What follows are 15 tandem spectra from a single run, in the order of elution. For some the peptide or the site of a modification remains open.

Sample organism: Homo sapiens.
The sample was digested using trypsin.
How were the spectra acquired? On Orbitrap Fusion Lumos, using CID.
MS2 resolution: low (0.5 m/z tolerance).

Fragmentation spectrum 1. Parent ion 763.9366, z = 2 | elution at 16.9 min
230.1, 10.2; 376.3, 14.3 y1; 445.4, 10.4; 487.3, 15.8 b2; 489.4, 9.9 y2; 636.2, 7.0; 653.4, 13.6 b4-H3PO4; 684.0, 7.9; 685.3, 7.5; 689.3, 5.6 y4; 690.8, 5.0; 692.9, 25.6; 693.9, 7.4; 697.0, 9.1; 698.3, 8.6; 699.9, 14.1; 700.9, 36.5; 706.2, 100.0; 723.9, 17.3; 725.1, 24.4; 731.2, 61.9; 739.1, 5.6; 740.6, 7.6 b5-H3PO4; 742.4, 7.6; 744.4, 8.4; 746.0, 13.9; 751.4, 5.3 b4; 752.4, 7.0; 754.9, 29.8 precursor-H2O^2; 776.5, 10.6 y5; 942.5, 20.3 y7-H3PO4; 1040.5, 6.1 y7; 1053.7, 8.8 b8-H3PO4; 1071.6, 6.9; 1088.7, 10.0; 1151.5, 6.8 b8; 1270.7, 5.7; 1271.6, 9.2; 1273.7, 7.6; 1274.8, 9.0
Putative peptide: [+229.1629]-TRPS[+79.9663]STVIK[+229.1629], 90%; [+229.1629]-TRPSS[+79.9663]TVIK[+229.1629], 5%
Positional isomers that this scan does not fully resolve.
Explained intensity: 26% | From protein: Heterochromatin protein 1-binding protein 3 (HP1BP3, Q5SSJ5) | Taxon: Homo sapiens | Measured neutral mass: 1525.859 Da

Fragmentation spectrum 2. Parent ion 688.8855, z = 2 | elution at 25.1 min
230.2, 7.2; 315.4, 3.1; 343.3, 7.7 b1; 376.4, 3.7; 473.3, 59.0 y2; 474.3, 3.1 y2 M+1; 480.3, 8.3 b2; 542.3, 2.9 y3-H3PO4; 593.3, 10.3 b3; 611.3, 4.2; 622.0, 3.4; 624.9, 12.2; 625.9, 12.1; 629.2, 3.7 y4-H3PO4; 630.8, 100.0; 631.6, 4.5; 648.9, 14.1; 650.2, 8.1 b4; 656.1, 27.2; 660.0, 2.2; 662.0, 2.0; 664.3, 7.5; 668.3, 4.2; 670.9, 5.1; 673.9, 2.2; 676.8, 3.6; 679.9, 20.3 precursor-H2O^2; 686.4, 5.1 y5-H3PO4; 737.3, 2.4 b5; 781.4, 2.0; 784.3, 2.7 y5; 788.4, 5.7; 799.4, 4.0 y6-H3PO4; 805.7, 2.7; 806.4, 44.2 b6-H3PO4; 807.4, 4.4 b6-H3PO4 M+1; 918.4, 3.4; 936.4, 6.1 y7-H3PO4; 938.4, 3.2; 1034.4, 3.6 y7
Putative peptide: [+229.1629]-IHLGSS[+79.9663]PK[+229.1629], 98%
Explained intensity: 45% | From protein: Kinetochore-associated protein DSN1 homolog (DSN1, Q9H410) | Taxon: Homo sapiens | Measured neutral mass: 1375.756 Da

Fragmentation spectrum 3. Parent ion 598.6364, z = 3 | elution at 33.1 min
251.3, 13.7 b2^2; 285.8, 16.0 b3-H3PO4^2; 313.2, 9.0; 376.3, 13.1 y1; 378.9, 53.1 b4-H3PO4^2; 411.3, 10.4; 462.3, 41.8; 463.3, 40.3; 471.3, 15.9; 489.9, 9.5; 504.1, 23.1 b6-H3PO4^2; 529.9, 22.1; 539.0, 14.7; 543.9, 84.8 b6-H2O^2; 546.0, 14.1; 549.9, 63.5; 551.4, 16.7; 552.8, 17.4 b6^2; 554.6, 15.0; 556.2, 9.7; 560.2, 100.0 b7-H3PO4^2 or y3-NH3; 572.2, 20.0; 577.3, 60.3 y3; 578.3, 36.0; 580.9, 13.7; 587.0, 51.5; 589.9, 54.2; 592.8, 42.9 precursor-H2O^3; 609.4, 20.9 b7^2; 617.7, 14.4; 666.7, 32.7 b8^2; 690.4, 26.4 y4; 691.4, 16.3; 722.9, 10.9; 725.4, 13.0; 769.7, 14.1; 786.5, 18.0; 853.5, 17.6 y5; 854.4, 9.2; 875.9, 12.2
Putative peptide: [+229.1629]-RDS[+79.9663]WSYINSK[+229.1629], 90%; [+229.1629]-RDSWS[+79.9663]YINSK[+229.1629], 10%
Positional isomers that this scan does not fully resolve.
Explained intensity: 48% | From protein: Integrin alpha-4 (ITGA4, P13612) | Taxon: Homo sapiens | Measured neutral mass: 1792.887 Da

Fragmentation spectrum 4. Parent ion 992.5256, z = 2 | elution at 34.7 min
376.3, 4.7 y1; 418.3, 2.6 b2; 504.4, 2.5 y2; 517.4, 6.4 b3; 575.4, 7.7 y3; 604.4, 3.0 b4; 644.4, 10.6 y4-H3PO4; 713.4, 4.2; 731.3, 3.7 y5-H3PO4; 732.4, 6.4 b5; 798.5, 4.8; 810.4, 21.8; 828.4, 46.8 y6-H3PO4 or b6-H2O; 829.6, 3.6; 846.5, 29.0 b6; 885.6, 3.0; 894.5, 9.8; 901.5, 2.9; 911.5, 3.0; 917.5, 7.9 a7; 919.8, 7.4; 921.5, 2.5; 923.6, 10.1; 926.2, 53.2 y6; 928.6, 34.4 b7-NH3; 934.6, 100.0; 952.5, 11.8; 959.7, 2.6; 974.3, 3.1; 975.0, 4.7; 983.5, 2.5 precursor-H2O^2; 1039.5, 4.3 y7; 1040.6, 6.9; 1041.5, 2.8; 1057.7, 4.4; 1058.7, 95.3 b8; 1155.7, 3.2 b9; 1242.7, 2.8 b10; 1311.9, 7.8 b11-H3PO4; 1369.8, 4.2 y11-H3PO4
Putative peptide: [+229.1629]-TSVSQNVIPSS[+79.9663]AQK[+229.1629], 90%; [+229.1629]-TSVSQNVIPS[+79.9663]SAQK[+229.1629], 5%
Positional isomers that this scan does not fully resolve.
Explained intensity: 62% | From protein: Centromere protein C (CENPC, Q03188) | Taxon: Homo sapiens | Measured neutral mass: 1983.037 Da

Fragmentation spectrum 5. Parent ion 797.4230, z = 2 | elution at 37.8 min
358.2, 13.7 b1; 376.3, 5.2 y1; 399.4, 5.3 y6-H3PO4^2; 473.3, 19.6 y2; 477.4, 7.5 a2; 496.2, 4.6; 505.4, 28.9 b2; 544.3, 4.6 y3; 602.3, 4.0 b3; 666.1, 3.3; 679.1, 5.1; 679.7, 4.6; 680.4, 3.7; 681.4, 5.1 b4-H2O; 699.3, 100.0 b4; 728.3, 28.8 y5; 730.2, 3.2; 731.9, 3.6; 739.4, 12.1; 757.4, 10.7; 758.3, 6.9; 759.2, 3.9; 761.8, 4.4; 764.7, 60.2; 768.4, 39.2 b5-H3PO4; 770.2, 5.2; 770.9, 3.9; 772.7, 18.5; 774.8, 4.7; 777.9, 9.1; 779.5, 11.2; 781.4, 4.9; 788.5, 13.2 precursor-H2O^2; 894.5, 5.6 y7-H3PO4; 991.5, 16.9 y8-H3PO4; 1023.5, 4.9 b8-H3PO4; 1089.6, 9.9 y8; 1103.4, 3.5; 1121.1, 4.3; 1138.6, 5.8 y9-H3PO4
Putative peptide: [+229.1629]-QFPPS[+79.9663]PSAPK[+229.1629], 98%
Explained intensity: 62% | From protein: Peroxisomal membrane protein PEX14 (PEX14, O75381) | Taxon: Homo sapiens | Measured neutral mass: 1592.831 Da

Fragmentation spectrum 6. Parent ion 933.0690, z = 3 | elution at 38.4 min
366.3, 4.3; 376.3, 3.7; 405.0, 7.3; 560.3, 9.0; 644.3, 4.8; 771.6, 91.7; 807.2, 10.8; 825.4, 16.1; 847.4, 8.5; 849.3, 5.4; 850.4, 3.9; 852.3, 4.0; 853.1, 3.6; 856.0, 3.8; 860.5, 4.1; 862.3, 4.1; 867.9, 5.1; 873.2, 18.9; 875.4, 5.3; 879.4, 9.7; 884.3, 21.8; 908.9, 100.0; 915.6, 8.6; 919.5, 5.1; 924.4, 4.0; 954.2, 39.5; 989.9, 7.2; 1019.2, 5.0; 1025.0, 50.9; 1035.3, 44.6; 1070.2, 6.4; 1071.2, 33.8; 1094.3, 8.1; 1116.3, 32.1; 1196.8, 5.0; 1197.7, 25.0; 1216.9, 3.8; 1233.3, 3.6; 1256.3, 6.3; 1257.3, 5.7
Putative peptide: unassigned
Measured neutral mass: 2796.185 Da

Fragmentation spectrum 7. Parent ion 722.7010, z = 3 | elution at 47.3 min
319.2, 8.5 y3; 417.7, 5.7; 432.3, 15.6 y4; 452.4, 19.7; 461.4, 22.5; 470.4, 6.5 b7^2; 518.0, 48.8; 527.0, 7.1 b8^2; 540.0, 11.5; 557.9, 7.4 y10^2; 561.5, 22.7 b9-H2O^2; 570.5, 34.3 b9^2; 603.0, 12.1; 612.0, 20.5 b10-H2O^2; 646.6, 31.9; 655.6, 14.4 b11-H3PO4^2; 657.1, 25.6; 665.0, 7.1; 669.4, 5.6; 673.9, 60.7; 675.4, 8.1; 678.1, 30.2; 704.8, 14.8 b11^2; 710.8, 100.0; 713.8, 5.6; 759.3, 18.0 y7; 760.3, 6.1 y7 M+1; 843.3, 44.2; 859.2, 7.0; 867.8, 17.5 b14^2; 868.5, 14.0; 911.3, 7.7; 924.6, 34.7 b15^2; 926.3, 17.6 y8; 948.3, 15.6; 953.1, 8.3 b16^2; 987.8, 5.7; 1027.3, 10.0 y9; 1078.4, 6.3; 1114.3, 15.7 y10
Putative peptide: [+229.1629]-HIISATSLSTS[+79.9663]PTELGSR, 85%; [+229.1629]-HIISATSLST[+79.9663]SPTELGSR, 10%
Positional isomers that this scan does not fully resolve.
Explained intensity: 36% | From protein: Protein PRRC2B (PRRC2B, Q5JSZ5) | Taxon: Homo sapiens | Measured neutral mass: 2165.081 Da

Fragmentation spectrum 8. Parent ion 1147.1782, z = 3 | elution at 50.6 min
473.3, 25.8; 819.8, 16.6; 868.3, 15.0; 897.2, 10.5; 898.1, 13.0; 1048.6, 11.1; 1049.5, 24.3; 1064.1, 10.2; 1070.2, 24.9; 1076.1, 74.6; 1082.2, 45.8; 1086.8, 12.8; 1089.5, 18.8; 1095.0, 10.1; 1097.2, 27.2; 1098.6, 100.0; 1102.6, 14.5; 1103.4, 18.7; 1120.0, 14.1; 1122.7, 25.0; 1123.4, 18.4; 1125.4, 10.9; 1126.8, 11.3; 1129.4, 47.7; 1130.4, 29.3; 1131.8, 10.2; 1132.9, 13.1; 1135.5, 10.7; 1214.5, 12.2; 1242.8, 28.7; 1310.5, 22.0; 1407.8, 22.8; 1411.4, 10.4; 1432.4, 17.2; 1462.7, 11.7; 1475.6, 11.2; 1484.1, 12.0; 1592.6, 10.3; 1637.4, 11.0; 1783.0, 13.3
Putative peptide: none found
Measured neutral mass: 3438.513 Da

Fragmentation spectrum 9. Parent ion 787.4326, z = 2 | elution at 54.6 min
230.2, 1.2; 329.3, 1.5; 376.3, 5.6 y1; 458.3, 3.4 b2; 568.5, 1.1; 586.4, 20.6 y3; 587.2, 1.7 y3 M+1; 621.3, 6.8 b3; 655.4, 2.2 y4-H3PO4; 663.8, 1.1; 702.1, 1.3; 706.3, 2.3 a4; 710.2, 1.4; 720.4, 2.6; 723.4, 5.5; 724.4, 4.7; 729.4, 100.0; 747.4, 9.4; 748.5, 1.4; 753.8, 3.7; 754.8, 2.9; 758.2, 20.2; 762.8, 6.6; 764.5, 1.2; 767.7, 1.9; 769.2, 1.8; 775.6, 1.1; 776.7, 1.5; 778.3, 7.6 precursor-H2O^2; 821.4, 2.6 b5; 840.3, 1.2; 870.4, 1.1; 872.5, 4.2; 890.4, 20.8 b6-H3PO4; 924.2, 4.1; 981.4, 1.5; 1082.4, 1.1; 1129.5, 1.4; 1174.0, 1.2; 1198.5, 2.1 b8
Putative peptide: [+229.1629]-VEYISS[+79.9663]PLK[+229.1629], 99%
Explained intensity: 29% | From protein: Zinc finger protein 174 (ZNF174, Q15697) | Taxon: Homo sapiens | Measured neutral mass: 1572.851 Da

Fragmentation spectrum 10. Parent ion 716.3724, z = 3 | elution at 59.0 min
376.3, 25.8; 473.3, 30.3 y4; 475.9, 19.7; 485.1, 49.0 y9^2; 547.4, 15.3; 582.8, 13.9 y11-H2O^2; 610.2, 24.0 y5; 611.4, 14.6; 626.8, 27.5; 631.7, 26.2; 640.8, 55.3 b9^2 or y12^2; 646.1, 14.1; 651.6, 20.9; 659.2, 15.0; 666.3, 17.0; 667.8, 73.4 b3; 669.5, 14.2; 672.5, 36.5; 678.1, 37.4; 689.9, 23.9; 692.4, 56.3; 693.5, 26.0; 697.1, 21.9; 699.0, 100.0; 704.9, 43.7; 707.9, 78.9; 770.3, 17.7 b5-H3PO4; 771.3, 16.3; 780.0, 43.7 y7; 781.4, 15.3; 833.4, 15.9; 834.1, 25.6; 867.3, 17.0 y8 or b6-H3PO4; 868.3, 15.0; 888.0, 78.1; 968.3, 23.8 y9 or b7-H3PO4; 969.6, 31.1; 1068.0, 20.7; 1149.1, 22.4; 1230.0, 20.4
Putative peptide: [+229.1629]-EQT[+79.9663]LSPTITSGLHNIAR, 60%; [+229.1629]-EQTLS[+79.9663]PTITSGLHNIAR, 30%
Positional isomers that this scan does not fully resolve.
From protein: Protein transport protein Sec31A (SEC31A, O94979) | Taxon: Homo sapiens | Measured neutral mass: 2146.095 Da

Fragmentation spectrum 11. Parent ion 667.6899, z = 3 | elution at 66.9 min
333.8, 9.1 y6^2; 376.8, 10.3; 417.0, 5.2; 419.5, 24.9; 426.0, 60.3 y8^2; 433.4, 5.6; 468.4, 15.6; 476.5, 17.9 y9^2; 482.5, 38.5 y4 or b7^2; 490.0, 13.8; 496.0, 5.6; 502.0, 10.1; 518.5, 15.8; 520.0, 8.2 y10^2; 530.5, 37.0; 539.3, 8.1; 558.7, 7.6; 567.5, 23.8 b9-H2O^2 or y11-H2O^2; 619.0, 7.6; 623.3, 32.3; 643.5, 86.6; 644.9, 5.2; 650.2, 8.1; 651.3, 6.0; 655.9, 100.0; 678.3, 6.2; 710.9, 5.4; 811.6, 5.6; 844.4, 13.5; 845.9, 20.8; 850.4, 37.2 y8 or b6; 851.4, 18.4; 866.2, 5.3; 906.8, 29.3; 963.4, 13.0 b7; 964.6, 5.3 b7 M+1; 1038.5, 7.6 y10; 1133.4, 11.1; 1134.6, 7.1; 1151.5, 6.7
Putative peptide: [+229.1629]-IVSGS[+79.9663]PISTPSPSPLPR, 80%; [+229.1629]-IVS[+79.9663]GSPISTPSPSPLPR, 15%
Positional isomers that this scan does not fully resolve.
From protein: YEATS domain-containing protein 2 (YEATS2, Q9ULM3) | Taxon: Homo sapiens | Measured neutral mass: 2000.048 Da

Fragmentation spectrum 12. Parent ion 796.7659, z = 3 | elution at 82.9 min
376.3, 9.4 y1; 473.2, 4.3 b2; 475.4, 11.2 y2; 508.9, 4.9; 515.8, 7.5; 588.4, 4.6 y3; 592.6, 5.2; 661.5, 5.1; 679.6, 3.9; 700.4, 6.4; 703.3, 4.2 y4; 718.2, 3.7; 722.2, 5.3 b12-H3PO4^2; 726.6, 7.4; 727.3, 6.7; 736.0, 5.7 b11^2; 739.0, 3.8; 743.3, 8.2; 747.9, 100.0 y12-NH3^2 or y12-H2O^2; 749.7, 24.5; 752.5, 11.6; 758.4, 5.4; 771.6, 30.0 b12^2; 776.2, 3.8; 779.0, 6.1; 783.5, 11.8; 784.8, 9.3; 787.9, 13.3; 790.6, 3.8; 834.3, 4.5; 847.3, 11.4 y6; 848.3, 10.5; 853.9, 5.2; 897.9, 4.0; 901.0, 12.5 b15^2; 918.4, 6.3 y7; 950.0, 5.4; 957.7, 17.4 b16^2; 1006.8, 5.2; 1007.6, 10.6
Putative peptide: [+229.1629]-RSSSETILS[+79.9663]SLAGSDIVK[+229.1629], 35%; [+229.1629]-RSSSETILSS[+79.9663]LAGSDIVK[+229.1629], 30%; [+229.1629]-RS[+79.9663]SSETILSSLAGSDIVK[+229.1629], 10%; [+229.1629]-RSS[+79.9663]SETILSSLAGSDIVK[+229.1629], 10%
Positional isomers that this scan does not fully resolve.
From protein: Cerebellar degeneration-related protein 2 (CDR2, Q01850) | Taxon: Homo sapiens | Measured neutral mass: 2387.276 Da

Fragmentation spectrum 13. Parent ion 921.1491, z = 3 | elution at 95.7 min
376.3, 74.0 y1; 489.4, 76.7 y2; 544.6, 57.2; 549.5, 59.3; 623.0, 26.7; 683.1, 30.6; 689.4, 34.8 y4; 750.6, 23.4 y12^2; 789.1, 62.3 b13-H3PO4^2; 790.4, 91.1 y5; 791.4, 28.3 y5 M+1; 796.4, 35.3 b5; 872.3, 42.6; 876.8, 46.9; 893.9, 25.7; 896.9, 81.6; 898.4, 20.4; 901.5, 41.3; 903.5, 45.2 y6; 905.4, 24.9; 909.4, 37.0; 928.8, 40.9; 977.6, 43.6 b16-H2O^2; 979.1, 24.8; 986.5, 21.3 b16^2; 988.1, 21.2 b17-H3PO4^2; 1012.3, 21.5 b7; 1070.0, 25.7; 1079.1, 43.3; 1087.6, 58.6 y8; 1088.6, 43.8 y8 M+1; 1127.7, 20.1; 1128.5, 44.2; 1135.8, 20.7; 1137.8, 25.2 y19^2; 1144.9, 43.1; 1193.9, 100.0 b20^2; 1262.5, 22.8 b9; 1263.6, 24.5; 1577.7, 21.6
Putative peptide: [+229.1629]-QEPVITDSYSGST[+79.9663]PSITSLIK[+229.1629], 40%; [+229.1629]-QEPVITDSYSGS[+79.9663]TPSITSLIK[+229.1629], 25%; [+229.1629]-QEPVITDSYS[+79.9663]GSTPSITSLIK[+229.1629], 20%; [+229.1629]-QEPVITDS[+79.9663]YSGSTPSITSLIK[+229.1629], 10%
Positional isomers that this scan does not fully resolve.
From protein: DmX-like protein 1 (DMXL1, Q9Y485) | Taxon: Homo sapiens | Measured neutral mass: 2760.425 Da

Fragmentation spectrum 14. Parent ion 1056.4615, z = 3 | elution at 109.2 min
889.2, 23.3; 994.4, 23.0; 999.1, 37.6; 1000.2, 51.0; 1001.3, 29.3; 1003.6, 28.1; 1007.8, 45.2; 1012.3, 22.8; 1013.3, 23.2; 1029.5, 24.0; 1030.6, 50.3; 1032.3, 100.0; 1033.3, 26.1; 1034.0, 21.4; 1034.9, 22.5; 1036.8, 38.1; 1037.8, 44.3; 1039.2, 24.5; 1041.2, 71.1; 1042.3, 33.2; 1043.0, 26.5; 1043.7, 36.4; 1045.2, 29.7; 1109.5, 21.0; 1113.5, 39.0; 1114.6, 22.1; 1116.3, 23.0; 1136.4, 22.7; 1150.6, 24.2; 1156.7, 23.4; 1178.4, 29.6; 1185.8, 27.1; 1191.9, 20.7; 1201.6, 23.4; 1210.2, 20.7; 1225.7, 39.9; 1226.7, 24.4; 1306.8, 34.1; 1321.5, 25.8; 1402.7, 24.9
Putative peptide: no reliable match
Measured neutral mass: 3166.363 Da

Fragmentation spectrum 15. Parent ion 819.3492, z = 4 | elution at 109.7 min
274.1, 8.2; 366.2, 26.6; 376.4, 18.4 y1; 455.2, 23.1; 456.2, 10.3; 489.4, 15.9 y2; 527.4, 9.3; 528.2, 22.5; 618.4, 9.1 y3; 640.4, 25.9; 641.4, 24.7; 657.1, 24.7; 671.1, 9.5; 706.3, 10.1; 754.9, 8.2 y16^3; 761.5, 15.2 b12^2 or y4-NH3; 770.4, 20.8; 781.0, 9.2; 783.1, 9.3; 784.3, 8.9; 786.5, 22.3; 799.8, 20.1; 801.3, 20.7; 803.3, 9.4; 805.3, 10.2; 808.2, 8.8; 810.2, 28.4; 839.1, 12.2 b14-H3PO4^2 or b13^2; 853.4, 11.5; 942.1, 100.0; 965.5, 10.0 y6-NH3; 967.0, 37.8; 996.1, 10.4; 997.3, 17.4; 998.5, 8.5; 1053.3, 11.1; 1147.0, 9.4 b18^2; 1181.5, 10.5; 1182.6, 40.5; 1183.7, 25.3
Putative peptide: [+42.0106]-M[+15.9949]EDSMDMDMS[+79.9663]PLRPQNYLFGC[+57.0215]ELK[+229.1629], 40%; [+42.0106]-M[+15.9949]EDS[+79.9663]MDMDMSPLRPQNYLFGC[+57.0215]ELK[+229.1629], 15%; [+42.0106]-MEDS[+79.9663]MDMDM[+15.9949]SPLRPQNYLFGC[+57.0215]ELK[+229.1629], 10%; [+42.0106]-MEDS[+79.9663]M[+15.9949]DMDMSPLRPQNYLFGC[+57.0215]ELK[+229.1629], 10%
Positional isomers that this scan does not fully resolve.
Measured neutral mass: 3273.368 Da